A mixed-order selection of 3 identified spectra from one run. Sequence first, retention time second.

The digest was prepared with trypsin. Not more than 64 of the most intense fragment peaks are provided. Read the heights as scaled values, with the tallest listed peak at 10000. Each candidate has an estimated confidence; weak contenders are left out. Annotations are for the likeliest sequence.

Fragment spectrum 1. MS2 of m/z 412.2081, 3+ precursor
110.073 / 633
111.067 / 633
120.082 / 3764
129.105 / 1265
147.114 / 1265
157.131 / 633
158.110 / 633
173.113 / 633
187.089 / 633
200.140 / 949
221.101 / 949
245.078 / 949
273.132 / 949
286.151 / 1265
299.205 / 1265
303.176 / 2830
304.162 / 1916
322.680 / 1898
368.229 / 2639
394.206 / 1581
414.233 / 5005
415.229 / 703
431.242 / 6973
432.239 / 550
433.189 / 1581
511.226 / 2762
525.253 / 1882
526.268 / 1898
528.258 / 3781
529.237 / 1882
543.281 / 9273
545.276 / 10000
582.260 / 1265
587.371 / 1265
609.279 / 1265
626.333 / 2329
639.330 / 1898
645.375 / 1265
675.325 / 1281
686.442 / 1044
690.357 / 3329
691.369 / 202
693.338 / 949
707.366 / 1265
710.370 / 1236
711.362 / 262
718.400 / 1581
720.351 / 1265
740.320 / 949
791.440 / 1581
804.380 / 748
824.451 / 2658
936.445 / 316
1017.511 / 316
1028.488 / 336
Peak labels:
ion	m/z
immonium F	120.082
b2	200.140
internal DE	245.078
y2-NH3	286.151
b3	299.205
y2	303.176
b4	414.233
y3	431.242
y4-NH3	528.258
b5	543.281
y4	545.276
y5-NH3	675.325
b6	690.357
b7	804.380
Call: KAVDEFNQQR, 0.99
Elution time: 15.0 minutes

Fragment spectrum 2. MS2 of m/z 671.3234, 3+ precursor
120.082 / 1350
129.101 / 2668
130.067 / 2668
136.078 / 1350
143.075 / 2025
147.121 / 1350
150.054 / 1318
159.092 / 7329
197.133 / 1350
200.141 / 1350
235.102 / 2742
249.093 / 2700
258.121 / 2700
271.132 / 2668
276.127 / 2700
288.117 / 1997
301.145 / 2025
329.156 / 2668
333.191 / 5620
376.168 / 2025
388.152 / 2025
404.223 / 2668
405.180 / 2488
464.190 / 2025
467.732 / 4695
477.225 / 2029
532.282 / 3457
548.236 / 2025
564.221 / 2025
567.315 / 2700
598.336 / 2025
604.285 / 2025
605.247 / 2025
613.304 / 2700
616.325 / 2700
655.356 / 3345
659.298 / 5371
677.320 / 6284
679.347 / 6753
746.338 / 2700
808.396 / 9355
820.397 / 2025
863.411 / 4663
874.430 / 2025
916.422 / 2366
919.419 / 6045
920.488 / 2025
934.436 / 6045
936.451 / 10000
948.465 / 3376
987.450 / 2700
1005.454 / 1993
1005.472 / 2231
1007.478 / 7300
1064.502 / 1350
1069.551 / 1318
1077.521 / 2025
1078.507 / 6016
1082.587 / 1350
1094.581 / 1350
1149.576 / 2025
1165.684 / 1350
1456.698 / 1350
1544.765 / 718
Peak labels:
ion	m/z
immonium F	120.082
y1-H2O	129.101
immonium W	159.092
b2	249.093
internal WA	258.121
y2	333.191
y3	404.223
y4	532.282
b6-H2O	659.298
b6	677.320
y5	679.347
y6	808.396
b7	863.411
b8-H2O	916.422
y7-NH3	919.419
b8	934.436
y7	936.451
b9-H2O	987.450
b9	1005.472
y8	1007.478
y10	1149.576
Call: TM[Oxidation]LDSLWAAAQEFQAWK, 0.99
Elution time: 71.4 minutes

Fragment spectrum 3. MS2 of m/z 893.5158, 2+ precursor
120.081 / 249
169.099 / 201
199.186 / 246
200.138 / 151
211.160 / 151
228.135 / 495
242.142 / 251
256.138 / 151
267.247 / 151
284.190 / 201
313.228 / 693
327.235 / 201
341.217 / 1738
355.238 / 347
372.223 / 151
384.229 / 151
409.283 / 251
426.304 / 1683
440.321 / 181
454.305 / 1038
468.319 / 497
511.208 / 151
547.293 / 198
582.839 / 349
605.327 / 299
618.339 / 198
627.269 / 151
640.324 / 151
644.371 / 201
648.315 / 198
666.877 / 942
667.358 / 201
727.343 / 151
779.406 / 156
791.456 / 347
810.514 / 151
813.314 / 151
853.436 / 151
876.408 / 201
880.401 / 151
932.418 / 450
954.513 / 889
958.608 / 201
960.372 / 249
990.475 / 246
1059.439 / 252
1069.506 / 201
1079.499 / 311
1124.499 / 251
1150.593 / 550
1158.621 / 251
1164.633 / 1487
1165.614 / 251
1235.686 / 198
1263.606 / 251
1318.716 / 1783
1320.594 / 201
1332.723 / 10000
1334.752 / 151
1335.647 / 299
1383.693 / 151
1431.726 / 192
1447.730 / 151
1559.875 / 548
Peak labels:
ion	m/z
immonium F	120.081
internal PA	169.099
internal LGG	228.135
b4	341.217
internal GALI	355.238
b5	454.305
y11++	618.339
y6	644.371
y12++	666.877
y7	791.456
y8	954.513
y10	1164.633
y11	1235.686
y12	1332.723
y15	1559.875
Call: ILGGIPAPIYFGALIDR, 0.99
Elution time: 71.3 minutes